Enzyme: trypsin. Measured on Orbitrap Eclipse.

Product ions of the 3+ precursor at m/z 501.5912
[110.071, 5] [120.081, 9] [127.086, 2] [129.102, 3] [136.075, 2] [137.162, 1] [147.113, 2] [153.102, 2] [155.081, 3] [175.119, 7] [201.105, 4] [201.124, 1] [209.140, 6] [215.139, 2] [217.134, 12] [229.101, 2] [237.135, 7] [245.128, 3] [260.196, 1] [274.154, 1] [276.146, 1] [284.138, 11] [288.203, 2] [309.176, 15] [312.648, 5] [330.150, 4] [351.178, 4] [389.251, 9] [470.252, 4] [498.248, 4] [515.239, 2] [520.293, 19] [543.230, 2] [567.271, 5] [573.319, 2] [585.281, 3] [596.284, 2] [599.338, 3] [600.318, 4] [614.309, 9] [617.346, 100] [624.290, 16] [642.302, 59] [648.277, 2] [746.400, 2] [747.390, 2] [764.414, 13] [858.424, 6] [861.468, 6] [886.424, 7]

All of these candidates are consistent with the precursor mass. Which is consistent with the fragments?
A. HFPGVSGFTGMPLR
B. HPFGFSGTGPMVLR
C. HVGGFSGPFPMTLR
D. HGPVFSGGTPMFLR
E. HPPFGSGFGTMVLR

Answer: C, HVGGFSGPFPMTLR. How many b and y ions match? 3 for A, 2 for B, 14 for C, 3 for D and 2 for E.

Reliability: 99%
Fragment ions: 110.071 (imm(H)), 120.081 (imm(F)), 127.086 (int(GP-CO)), 155.081 (int(GP)), 175.119 (y1), 201.105 (int(PM-CO)), 209.140 (a2), 215.139 (int(TL)), 217.134 (int(PF-CO)), 229.101 (int(PM)), 237.135 (b2), 245.128 (int(PF)), 276.146 (b3-H2O), 284.138 (b6-H2O²⁺), 288.203 (y2), 309.176 (y5²⁺), 312.648 (b7-H2O²⁺), 330.150 (int(PMT)), 351.178 (b4), 389.251 (y3), 470.252 (a5), 498.248 (b5), 520.293 (y4), 567.271 (b6-H2O), 585.281 (b6), 599.338 (y5-H2O), 600.318 (y5-NH3), 614.309 (a7), 617.346 (y5), 624.290 (b7-H2O), 642.302 (b7), 746.400 (y6-H2O), 747.390 (y6-NH3), 764.414 (y6), 858.424 (a9), 861.468 (y7), 886.424 (b9)